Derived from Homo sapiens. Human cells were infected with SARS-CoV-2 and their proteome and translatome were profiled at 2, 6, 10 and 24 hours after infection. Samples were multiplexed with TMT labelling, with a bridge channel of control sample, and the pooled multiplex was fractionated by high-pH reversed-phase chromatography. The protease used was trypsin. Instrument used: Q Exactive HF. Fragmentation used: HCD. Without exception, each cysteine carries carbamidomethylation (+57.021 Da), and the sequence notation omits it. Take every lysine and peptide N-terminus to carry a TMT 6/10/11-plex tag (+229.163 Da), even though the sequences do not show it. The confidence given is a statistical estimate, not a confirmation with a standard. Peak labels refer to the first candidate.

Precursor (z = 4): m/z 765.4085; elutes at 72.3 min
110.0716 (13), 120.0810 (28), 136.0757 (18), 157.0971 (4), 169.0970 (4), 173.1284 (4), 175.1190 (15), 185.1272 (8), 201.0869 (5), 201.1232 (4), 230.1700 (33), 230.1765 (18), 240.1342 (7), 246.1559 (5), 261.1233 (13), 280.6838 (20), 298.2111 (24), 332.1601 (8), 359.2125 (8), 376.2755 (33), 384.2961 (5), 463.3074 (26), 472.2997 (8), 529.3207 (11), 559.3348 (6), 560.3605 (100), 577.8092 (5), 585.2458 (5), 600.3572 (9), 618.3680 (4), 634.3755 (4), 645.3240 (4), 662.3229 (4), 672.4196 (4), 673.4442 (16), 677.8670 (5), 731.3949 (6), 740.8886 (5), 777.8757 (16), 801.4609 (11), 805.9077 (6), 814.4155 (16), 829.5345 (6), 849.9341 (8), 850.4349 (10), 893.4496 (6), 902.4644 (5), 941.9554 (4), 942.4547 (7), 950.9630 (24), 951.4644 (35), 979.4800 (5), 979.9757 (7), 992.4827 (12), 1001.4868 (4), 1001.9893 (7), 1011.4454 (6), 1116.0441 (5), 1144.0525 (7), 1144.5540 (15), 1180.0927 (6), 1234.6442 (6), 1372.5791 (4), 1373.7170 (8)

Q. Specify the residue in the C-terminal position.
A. Lysine, symbol K.

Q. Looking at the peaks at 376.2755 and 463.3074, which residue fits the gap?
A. The step is 87.0319; serine (S) has residue mass 87.0320 and matches it.

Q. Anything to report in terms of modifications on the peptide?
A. Negative.

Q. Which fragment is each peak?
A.
m/z 157.0971: int VG
m/z 169.0970: int PA
m/z 173.1284: int TV-CO
m/z 201.0869: int AE
m/z 201.1232: int TV
m/z 230.1700: whole tag
m/z 280.6838: y3++
m/z 376.2755: y1
m/z 463.3074: y2
m/z 529.3207: y8++
m/z 560.3605: y3
m/z 577.8092: b8++
m/z 673.4442: y4
m/z 677.8670: b10++
m/z 740.8886: b12-H2O++
m/z 805.9077: b13-NH3++
m/z 814.4155: b13++
m/z 829.5345: y6
m/z 849.9341: b14++
m/z 850.4349: b14++ 13C
m/z 893.4496: b15++
m/z 941.9554: b16-H2O++
m/z 942.4547: b16-NH3++
m/z 950.9630: b16++
m/z 951.4644: b16++ 13C
m/z 992.4827: b17-H2O++
m/z 1001.4868: b17++
m/z 1001.9893: b17++ 13C
m/z 1144.0525: b20++
m/z 1144.5540: b20++ 13C

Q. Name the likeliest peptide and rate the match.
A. RREEGPAETVGSEASDTVEGVLPSK [confident]